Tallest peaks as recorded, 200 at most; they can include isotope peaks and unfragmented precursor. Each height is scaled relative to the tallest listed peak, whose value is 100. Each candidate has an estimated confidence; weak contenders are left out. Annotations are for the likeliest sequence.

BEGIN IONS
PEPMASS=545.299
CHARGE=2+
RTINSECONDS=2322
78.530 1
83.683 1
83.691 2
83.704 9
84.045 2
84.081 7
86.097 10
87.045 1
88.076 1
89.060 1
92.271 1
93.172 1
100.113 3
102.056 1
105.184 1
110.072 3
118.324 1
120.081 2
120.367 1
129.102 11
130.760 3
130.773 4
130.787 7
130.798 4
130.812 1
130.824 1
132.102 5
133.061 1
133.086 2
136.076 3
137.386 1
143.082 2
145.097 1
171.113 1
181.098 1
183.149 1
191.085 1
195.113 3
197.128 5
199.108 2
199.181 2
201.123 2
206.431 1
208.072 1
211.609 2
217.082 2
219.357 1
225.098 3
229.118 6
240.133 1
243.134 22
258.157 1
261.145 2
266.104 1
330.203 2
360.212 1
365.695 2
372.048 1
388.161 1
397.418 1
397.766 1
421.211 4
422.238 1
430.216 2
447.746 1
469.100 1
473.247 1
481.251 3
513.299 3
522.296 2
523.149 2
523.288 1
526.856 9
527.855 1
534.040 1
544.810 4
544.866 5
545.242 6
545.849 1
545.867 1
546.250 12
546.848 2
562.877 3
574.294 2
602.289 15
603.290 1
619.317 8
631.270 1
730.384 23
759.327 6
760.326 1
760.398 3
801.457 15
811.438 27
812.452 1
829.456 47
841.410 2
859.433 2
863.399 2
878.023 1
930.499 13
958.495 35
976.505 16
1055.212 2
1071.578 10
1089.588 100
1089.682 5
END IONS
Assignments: 132.102: y1 +L; 261.145: y2 +E; 360.212: y3 +V; 258.157: b2 +TR; 473.247: b4 +TN; 602.289: b5 +E; 730.384: b6 +K; 365.695: b6^2; 829.456: b7 +V; 958.495: b8 +E; 243.134: y2-H2O; 811.438: b7-H2O; 574.294: a5; 801.457: a7; 930.499: a8; 1089.588: precursor; 84.045: E-H2O immonium; 84.081: K-NH3 immonium; 86.097: L/I immonium; 102.056: E immonium; 603.290: b5+i
What it could be: {"TRTNEKVEL": "very high, 99%"}
Mods: none
Elemental formula: C45H80N14O17
Theoretical neutral mass: 1088.5826 Da
Explained intensity: 58%
Bonds covered: 6 of 8

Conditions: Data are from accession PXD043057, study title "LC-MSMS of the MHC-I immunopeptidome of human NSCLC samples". The sample derives from Homo sapiens. Experimental condition: material: lung tumor tissue; clinical group: non-small cell lung carcinoma; extract: MHC class I immunoprecipitation (W6/32), eluted peptides. The spectra come from peptides that were not subjected to protease digestion. Tandem mass spectra were obtained on orbitrap.